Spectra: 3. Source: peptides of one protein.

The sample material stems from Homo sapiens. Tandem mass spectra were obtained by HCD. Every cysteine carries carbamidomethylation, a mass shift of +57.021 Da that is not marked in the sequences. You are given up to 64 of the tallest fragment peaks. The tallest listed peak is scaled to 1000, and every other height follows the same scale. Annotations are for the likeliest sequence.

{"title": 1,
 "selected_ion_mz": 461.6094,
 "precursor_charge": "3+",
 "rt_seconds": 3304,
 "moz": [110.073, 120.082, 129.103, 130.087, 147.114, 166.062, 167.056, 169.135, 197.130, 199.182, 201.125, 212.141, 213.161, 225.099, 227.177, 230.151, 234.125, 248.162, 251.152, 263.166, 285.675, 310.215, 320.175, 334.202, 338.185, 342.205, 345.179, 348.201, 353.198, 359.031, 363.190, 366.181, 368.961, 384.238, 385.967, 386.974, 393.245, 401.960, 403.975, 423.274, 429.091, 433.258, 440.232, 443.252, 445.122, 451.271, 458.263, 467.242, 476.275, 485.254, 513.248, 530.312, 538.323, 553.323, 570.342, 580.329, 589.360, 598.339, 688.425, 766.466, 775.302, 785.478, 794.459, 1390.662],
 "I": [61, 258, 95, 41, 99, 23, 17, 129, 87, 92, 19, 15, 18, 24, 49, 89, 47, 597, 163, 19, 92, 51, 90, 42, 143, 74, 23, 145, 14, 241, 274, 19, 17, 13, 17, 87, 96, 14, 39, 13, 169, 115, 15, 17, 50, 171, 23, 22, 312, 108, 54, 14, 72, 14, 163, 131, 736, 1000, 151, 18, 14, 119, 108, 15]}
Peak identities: y1 at 147.114 | y2 at 248.162 | y3 at 363.190 | y4 at 476.275 | y5 at 589.360 | y6 at 688.425 | y7 at 785.478 | y7^2+ at 393.245 | b2 at 251.152 | b3 at 338.185 | b4 at 451.271 | b5 at 598.339 | b6^2+ at 348.201 | b7 at 794.459 | y1-H2O at 129.103 | y1-NH3 at 130.087 | y2-H2O at 230.151 | y3-H2O at 345.179 | y4-H2O at 458.263 | y7-H2O^2+ at 384.238 | b3-H2O at 320.175 | b4-H2O at 433.258 | b5-H2O at 580.329 | a4 at 423.274 | a5 at 570.342 | a7 at 766.466 | int(PV-CO) at 169.135 | int(PV) at 197.130 | int(LI-CO) at 199.182 | int(SL) at 201.125 | int(VL) at 213.161 | int(HS) at 225.099 | int(LI) at 227.177 | int(PVL) at 310.215 | int(LID) at 342.205 | int(LIDT) at 443.252 | int(HSLF) at 485.254 | immonium H at 110.073 | immonium F at 120.082
Top candidate: IHSLFPVLIDTK
Probability correct: 99%

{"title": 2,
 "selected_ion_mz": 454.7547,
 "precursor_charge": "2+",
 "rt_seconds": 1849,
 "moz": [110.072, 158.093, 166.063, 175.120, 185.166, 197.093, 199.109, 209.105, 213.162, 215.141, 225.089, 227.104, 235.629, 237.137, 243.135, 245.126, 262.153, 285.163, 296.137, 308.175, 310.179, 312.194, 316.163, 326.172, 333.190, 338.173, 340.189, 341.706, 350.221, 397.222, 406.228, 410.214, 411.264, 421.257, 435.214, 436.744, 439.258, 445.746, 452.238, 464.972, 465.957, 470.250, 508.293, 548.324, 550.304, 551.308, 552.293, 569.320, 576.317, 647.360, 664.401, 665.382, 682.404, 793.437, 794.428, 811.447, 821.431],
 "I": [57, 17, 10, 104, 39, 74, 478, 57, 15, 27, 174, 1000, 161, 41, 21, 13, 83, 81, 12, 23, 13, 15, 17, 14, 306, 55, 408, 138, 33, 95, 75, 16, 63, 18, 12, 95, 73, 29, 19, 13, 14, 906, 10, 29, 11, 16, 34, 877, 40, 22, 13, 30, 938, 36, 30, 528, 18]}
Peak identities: y1 at 175.120 | y2 at 262.153 | y3 at 333.190 | y4 at 470.250 | y4^2+ at 235.629 | y5 at 569.320 | y5^2+ at 285.163 | y6 at 682.404 | y6^2+ at 341.706 | y7 at 811.447 | y7^2+ at 406.228 | b2 at 227.104 | b3 at 340.189 | b4 at 439.258 | b5 at 576.317 | b6 at 647.360 | y1-NH3 at 158.093 | y2-NH3 at 245.126 | y3-NH3 at 316.163 | y4-H2O at 452.238 | y5-H2O at 551.308 | y5-NH3 at 552.293 | y6-NH3 at 665.382 | y7-H2O at 793.437 | y7-NH3 at 794.428 | y7-H2O^2+ at 397.222 | a2 at 199.109 | a3 at 312.194 | a4 at 411.264 | a5 at 548.324 | p-H2O^2+ at 445.746 | int(IV-CO) at 185.166 | int(HA) at 209.105 | int(IV) at 213.162 | int(EI-CO) at 215.141 | int(VH) at 237.137 | int(EI) at 243.135 | int(HAS) at 296.137 | int(VHA) at 308.175 | int(IVH) at 350.221 | int(IVHA) at 421.257 | immonium H at 110.072
Top candidate: PEIVHASR
Probability correct: 99%

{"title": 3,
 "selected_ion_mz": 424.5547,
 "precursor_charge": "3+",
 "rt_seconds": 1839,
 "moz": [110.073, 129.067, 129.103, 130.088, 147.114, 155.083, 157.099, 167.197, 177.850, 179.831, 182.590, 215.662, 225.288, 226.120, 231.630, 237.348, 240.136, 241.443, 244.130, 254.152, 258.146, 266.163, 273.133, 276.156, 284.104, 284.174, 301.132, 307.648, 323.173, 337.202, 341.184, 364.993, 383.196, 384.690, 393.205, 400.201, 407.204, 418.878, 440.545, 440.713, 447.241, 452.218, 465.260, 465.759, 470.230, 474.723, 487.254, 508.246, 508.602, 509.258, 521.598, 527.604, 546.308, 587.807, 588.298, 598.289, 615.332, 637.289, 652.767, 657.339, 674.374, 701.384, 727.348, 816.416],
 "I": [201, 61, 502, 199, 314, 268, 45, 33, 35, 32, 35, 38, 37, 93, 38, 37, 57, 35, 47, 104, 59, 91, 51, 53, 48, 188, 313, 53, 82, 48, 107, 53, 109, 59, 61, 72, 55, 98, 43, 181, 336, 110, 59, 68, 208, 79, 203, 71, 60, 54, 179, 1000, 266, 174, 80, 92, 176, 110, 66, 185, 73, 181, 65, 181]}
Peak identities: y1 at 147.114 | y2 at 284.174 | y3 at 447.241 | y4 at 546.308 | y5 at 674.374 | y10^2+ at 587.807 | b2 at 155.083 | b3 at 254.152 | b4 at 341.184 | b5 at 470.230 | b6 at 598.289 | y1-H2O at 129.103 | y1-NH3 at 130.088 | y2-H2O at 266.163 | y5-NH3 at 657.339 | y6-NH3^2+ at 393.205 | b4-H2O at 323.173 | b5-H2O at 452.218 | p-NH3^3+ at 418.878 | int(GVS-H2O) at 226.120 | int(GVS) at 244.130 | int(VYH) at 400.201 | immonium H at 110.073
Top candidate: PGVSEQQVYHK
Probability correct: 99%

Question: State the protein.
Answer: Poly(A)-specific ribonuclease PNLDC1 (PNLDC1, Q8NA58).

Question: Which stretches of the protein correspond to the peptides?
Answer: IHSLFPVLIDTK (283-294), PEIVHASR (331-338), PGVSEQQVYHK (431-441).

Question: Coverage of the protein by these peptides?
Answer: 31 of 520 residues; coverage 6%.